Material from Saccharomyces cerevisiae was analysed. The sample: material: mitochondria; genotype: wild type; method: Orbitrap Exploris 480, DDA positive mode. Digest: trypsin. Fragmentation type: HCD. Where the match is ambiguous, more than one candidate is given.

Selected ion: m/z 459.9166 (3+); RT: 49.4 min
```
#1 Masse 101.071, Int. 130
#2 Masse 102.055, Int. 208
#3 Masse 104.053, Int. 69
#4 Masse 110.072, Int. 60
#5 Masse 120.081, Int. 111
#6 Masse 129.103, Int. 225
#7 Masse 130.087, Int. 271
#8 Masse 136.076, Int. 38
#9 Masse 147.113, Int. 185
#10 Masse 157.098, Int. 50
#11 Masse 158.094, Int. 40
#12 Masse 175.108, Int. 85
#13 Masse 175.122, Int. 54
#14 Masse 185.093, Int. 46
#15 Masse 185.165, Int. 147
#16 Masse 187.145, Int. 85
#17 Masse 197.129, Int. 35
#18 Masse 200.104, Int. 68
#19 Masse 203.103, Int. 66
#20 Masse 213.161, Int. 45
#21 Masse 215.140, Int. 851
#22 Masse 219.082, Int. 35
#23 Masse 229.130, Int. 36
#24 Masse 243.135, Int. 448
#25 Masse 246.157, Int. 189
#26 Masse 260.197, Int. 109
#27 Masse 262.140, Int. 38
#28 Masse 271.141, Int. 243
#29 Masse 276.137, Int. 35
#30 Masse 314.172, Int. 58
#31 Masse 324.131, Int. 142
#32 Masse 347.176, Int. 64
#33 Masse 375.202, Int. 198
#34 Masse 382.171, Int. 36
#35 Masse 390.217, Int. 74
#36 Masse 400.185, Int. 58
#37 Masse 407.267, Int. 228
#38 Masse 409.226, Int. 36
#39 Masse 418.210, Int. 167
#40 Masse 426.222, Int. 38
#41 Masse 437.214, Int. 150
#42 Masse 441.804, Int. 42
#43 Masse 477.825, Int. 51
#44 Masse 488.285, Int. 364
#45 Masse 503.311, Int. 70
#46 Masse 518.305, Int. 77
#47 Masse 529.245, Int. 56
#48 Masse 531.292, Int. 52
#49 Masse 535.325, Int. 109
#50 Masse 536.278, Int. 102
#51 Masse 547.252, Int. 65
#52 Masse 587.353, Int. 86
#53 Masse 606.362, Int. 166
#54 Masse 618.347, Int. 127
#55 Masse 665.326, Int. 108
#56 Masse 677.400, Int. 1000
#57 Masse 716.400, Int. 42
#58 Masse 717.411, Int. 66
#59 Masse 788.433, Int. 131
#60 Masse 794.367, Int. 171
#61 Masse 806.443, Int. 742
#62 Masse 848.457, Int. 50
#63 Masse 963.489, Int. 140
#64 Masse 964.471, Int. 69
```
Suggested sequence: TTLVDMVDLKDK
Match confidence: 0.90
Other contenders: none in contention
Modifications: none | Chemical formula: C59H104N14O21S | Cleavages seen: 8 of 11 | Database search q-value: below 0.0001 | Source protein: Ubiquinone biosynthesis monooxygenase COQ6, mitochondrial (COQ6, P53318) | Location: 57-68 | Taxon: Saccharomyces cerevisiae | Neutral mass: 1376.728 Da | Residues whose order the peaks leave open: L3-V4, L9-K10
Ions assigned:
147.11: y1
262.14: y2
503.31: y4
618.35: y5
717.41: y6
848.46: y7
963.49: y8
203.10: b2
129.10: y1-18
130.09: y1-17
185.09: b2-18
175.11: a2
104.05: Imm-M